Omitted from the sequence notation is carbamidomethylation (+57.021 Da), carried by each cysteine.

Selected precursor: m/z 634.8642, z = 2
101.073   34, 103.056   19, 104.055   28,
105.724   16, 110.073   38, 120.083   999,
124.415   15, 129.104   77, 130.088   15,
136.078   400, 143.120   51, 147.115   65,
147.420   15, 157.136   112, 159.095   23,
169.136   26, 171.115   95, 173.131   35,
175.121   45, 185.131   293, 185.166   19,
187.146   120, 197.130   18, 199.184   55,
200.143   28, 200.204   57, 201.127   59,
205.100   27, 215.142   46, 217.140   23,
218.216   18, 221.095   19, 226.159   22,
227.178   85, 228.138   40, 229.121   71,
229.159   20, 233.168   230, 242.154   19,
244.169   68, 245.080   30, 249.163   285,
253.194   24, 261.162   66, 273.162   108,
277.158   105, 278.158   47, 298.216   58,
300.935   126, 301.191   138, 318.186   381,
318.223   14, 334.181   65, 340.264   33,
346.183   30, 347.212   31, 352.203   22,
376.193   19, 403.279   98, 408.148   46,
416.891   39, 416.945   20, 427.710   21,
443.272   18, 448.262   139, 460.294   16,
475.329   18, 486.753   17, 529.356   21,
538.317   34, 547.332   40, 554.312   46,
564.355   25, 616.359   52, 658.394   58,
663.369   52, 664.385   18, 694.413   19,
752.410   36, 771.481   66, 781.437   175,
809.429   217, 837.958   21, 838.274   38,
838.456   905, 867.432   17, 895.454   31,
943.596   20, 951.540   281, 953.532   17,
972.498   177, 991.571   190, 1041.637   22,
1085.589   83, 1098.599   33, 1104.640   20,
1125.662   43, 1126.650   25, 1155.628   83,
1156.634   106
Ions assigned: 120.083: imm F, 129.104: y1-H2O, 130.088: y1-NH3, 143.120: a2, 147.115: y1, 171.115: b2, 205.100: internal-GF, 226.159: y2-H2O, 233.168: internal-FI-CO, 244.169: y2, 261.162: internal-FI, 301.191: y3, 318.186: b3, 334.181: internal-FSV, 448.262: y4, 547.332: y5, 616.359: y6-H2O, 781.437: y7, 838.456: y8, 951.540: y9, 1155.628: y11, 1156.634: y11 M+1
Candidates:
  LGFIGFSVFGPK	99%
Error: +13.7 ppm; Cleavages seen: 10 of 11; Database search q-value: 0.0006; Peptide ends: one end was not made by the enzyme; Order not fixed by the main ion series: F6-S7

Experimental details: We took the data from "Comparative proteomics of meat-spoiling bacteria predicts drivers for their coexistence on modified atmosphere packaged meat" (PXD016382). Conditions of this sample: material: bacterial cells; medium: meat simulation medium; time: exponential growth phase. Proteolysis: trypsin. Fragment spectra were generated by HCD and measured on Q Exactive HF-X.